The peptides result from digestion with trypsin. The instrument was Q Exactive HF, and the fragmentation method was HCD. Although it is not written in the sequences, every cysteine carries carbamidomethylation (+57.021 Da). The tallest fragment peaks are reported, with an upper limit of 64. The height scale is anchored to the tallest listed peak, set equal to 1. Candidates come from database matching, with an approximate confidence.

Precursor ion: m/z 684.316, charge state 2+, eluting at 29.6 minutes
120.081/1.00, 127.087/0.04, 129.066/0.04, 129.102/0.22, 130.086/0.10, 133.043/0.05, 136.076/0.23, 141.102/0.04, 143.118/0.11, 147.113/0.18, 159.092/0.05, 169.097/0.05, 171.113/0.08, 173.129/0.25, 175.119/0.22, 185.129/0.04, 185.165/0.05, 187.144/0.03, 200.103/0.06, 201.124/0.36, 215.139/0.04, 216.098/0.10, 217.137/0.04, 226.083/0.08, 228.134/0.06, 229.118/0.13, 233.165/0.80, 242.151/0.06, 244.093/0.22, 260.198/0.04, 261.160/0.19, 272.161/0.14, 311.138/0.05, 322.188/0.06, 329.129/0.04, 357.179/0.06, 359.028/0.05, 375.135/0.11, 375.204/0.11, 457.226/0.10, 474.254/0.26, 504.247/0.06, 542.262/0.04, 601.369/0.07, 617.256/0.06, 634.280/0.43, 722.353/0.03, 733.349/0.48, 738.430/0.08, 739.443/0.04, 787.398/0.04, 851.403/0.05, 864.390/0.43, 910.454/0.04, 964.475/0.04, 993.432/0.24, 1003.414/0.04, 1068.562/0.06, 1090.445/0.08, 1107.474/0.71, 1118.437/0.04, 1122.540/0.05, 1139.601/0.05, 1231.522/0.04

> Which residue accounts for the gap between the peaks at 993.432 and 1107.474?
Gap: 114.042 | Match: asparagine (N) | Residue mass: 114.043

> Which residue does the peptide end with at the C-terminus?
Arginine, symbol R.

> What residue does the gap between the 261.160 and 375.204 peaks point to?
The spacing comes out at 114.044. That corresponds to asparagine (N), residue mass 114.043.

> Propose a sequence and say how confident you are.
FINEMVCPAMR
Posterior probability: 0.99

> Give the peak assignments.
175.119 -> y1, 474.254 -> y4, 634.280 -> y5, 733.349 -> y6, 864.390 -> y7, 993.432 -> y8, 1107.474 -> y9, 261.160 -> b2, 375.204 -> b3, 504.247 -> b4, 457.226 -> y4-NH3, 617.256 -> y5-NH3, 1090.445 -> y9-NH3, 233.165 -> a2, 141.102 -> internal-PA-CO, 169.097 -> internal-PA, 216.098 -> internal-NE-CO, 226.083 -> internal-NE-H2O, 228.134 -> internal-IN, 244.093 -> internal-NE, 329.129 -> internal-CPA, 357.179 -> internal-INE, 375.135 -> internal-NEM, 120.081 -> immonium F, 133.043 -> immonium C(cam)

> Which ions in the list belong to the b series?
b2, b3 and b4.

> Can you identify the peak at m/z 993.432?
At m/z 993.432 the ion is y8, which denotes the last 8 residues (EMVCPAMR), charge 1+.

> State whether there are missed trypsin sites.
No missed cleavages.